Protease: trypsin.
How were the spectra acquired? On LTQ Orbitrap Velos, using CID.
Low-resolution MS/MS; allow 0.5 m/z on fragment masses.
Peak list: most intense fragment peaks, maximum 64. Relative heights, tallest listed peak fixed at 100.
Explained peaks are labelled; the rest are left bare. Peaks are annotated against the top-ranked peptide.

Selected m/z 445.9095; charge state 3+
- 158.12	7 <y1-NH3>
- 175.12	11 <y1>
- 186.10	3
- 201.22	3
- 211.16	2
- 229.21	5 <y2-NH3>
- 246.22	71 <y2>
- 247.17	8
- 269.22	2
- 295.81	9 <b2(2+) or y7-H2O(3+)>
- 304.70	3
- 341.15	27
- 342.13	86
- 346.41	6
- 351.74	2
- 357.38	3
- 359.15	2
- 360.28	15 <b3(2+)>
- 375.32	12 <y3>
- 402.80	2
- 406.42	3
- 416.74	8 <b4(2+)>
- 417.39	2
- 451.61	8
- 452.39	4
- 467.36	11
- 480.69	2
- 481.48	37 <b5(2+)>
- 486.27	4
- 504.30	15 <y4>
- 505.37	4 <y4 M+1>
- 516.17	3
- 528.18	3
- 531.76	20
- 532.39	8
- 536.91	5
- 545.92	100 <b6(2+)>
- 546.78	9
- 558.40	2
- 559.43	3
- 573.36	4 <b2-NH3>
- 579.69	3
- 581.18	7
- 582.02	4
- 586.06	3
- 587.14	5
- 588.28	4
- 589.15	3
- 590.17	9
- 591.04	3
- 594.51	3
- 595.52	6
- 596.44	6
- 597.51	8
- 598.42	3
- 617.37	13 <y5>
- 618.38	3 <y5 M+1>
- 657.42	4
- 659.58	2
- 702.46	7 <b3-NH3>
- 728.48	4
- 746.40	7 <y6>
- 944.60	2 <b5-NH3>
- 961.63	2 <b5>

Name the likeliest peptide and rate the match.
[+304.2054]-ERELEEAR
ID confidence: confident, 99%

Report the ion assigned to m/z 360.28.
The signal at m/z 360.28 corresponds to b3(2+), namely the first 3 residues (ERE), charge 2+.

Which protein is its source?
Talin 1 (Tln1, G3V852, Rattus norvegicus), residues 2561 to 2568; it is shared, with other genes numbering 3.

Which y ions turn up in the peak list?
y1, y2, y3, y4, y5 and y6.